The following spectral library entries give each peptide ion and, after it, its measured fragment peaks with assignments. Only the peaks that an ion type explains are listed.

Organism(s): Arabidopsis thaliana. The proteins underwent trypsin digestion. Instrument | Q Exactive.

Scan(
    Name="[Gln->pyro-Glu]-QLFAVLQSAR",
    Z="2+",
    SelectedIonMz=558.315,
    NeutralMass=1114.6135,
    data=[(158.0922, 4, "y1-NH3"), (175.1191, 8, "y1"), (191.1177, 3, "int. FA-CO"), (197.1279, 2, "a2"), (219.1129, 7, "int. FA"), (225.1233, 3, "b2"), (242.1495, 2, "int. LQ"), (246.1562, 4, "y2"), (333.1888, 13, "y3"), (344.1979, 9, "a3"), (372.1914, 68, "b3"), (415.2356, 5, "a4"), (443.2310, 41, "b4"), (461.2462, 28, "y4"), (514.3024, 4, "a5"), (542.2953, 5, "b5"), (556.3234, 3, "y5-H2O"), (574.3308, 100, "y5"), (656.3722, 2, "y6-NH3"), (673.3983, 54, "y6"), (744.4381, 26, "y7")]
)
Reliability: 99%

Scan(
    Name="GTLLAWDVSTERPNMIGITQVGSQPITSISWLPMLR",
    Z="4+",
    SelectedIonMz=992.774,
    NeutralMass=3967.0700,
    data=[(159.0900, 13, "imm W"), (175.1181, 6, "y1"), (183.1488, 12, "int. PI-CO"), (211.1430, 8, "int. PI"), (230.1122, 9, "int. TQ"), (254.1484, 21, "b3-H2O"), (272.1580, 14, "b3"), (312.1902, 8, "int. PIT"), (325.1849, 7, "int. ITQ-H2O"), (343.1957, 7, "int. ITQ"), (385.2417, 9, "b4"), (428.2850, 7, "a5"), (438.2684, 8, "b5-H2O"), (442.2643, 11, "int. ITQV"), (456.2798, 14, "b5"), (516.2935, 71, "y4"), (629.3771, 24, "y5"), (707.3969, 17, "y12++"), (815.4557, 31, "y6"), (856.4495, 10, "b8"), (902.4861, 85, "y7"), (921.4586, 8, "b17++"), (977.9930, 8, "b18++"), (1015.5704, 17, "y8"), (1028.5260, 7, "b19++"), (1102.6008, 25, "y9"), (1142.0850, 12, "b21++"), (1203.6475, 46, "y10"), (1269.1489, 7, "b24-H2O++"), (1278.1495, 8, "b24++"), (1316.7242, 9, "y11"), (1329.6619, 22, "b12"), (1413.7834, 100, "y12"), (1671.8104, 7, "b15"), (1685.8981, 12, "y15"), (1784.8964, 16, "b16"), (1954.9888, 13, "b18")]
)
Reliability: 99%

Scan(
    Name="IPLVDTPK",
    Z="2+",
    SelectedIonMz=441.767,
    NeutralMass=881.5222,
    data=[(147.1124, 5, "y1"), (183.1487, 21, "a2"), (211.1437, 17, "b2"), (226.1531, 3, "y2-H2O"), (244.1634, 20, "y2"), (345.2129, 13, "y3"), (376.2210, 4, "y7-H2O++"), (385.2257, 100, "y7++"), (425.2401, 5, "int. PLVD"), (460.2383, 5, "y4"), (526.2875, 3, "int. PLVDT"), (541.2926, 3, "y5-H2O"), (559.3073, 38, "y5"), (654.3820, 5, "y6-H2O"), (672.3945, 49, "y6"), (769.4437, 35, "y7")]
)
Reliability: 99%